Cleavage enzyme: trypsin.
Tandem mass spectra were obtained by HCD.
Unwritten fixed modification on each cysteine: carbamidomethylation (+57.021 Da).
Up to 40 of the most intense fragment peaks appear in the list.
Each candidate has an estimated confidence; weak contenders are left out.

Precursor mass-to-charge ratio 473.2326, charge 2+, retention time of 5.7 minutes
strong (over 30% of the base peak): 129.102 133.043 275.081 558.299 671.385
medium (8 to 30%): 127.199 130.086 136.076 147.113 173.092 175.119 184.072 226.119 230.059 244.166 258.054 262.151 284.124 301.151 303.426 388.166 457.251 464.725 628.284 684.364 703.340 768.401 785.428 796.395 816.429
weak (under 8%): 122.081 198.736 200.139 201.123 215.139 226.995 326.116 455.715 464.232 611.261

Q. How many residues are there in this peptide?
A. Length: 8 residues.

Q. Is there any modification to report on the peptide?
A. No reportable modification.

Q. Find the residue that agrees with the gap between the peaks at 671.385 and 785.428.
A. The difference is 114.043, which corresponds to asparagine (N), residue mass 114.043.

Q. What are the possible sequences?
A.
#1 CNITRPQG | 99%

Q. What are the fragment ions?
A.
133.04	a1
215.14	internal IT
226.12	internal PQ
258.05	b2-NH3
275.08	b2
284.12	y3-NH3
301.15	y3
388.17	b3
457.25	y4
464.23	prec-H2O^2+
464.73	prec-NH3^2+
558.30	y5
628.28	b5-NH3
671.39	y6
768.40	y7-NH3
785.43	y7

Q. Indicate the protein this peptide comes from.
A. Piwi-like protein 1 (Piwil1, A0A2B4SRI4), residues 228 to 235.